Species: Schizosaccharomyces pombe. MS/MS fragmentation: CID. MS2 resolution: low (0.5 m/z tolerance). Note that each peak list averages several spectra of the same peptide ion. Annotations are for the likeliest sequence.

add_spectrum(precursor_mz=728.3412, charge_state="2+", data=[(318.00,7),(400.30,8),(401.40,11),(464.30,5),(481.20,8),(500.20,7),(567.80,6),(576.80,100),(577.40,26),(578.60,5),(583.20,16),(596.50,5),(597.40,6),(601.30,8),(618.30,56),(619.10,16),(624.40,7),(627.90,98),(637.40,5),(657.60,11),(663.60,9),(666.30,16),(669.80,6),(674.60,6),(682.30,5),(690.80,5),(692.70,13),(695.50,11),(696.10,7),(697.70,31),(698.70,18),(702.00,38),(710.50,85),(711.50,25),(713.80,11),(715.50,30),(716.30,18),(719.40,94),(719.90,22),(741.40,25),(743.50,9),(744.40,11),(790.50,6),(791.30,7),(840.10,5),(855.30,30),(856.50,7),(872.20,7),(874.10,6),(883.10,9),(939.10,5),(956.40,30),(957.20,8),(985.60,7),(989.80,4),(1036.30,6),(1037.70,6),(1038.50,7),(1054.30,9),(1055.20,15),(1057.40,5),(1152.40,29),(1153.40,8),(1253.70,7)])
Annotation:
* 576.80 = y10++
* 719.40 = p-H2O++
* 855.30 = y7
* 715.50 = b7
* 956.40 = y8
* 1152.40 = y10
* 741.40 = y6
* 583.20 = b6-H2O
* 601.30 = b6
* 1153.40 = y10 isotope
* 481.20 = y4
* 318.00 = y3
* 1253.70 = y11
* 500.20 = b5
* 1038.50 = y9-NH3
* 464.30 = y4-NH3
Potential peptides: {"SDTPVTNPYYNGK": "99%"}
Modified residues: none
Formula: C64H94N16O23
Calculated monoisotopic mass: 1454.6678 Da
Explained intensity: 36%
Backbone bonds with an ion: 7 of 12
Taxon: Schizosaccharomyces pombe